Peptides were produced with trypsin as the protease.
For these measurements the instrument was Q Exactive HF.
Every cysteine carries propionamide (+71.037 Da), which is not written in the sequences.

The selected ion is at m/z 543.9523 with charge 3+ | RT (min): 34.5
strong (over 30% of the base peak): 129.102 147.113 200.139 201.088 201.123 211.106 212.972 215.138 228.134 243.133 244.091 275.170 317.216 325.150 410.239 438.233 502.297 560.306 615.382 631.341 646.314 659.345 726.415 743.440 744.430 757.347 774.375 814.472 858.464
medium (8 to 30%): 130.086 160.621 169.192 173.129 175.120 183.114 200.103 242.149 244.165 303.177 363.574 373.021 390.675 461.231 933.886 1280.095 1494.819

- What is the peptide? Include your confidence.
  LEQDQTTAQLQVQK (prob. 99%)

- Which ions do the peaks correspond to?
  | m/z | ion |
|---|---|
| 129.102 | y_1-H2O+ |
| 130.086 | y_1-NH3+ |
| 147.113 | y_1+ |
| 215.138 | a_2+ |
| 243.133 | b_2+ |
| 275.170 | y_2+ |
| 502.297 | y_4+ |
| 615.382 | y_5+ |
| 726.415 | y_6-NH3+ |
| 743.440 | y_6+ |
| 814.472 | y_7+ |
Probably mixed in: EVNLAVQDAK [z=2] - y_4+ 461.231, y_5+ 560.306, y_6+ 631.341, y_8+ 858.464